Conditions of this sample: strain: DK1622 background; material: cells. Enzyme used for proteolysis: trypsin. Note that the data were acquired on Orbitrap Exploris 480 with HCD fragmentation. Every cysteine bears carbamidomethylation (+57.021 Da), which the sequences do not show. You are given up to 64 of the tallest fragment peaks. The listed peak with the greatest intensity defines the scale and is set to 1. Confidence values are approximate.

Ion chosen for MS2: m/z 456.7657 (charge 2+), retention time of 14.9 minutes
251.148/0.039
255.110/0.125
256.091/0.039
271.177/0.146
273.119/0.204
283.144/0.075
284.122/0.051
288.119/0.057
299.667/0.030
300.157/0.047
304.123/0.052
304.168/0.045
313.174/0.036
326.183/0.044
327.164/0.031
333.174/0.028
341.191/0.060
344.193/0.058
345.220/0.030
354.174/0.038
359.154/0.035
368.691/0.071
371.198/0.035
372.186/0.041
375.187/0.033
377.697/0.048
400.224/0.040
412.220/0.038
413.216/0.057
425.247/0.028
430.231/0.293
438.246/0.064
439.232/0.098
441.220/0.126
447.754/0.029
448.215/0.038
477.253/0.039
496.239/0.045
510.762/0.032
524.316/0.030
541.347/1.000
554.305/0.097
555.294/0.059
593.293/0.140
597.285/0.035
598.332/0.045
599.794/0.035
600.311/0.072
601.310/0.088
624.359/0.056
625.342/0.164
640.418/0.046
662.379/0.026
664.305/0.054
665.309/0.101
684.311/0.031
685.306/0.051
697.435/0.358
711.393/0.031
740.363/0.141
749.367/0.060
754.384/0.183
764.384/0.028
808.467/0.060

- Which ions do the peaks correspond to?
  y5: 541.347
y5++: 271.177
y6: 640.418
y7: 697.435
b3: 273.119
b4: 372.186
y5-NH3: 524.316
b3-H2O: 255.110
b3-NH3: 256.091
b4-H2O: 354.174
a4: 344.193

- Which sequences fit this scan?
  NTGVPVVAR
Confidence in the match: almost certain, 99%

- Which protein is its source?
  DnaK family protein (MXAN_7025, Q1CWT5), residues 414 to 422.